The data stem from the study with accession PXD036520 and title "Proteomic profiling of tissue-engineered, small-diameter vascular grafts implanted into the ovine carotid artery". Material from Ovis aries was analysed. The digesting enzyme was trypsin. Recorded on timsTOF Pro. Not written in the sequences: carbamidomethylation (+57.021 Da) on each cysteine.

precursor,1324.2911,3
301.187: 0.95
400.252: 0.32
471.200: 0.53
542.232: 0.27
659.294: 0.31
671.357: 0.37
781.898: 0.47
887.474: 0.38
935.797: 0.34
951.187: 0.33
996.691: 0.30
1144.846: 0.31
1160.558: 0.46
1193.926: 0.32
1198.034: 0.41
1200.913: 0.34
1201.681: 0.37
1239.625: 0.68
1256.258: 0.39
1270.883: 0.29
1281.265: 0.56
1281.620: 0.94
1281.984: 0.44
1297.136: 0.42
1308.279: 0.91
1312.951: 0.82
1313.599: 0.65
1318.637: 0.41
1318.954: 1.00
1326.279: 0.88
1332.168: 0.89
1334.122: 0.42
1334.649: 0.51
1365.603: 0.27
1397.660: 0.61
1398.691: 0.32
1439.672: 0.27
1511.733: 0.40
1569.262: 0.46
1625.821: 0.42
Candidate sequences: not identified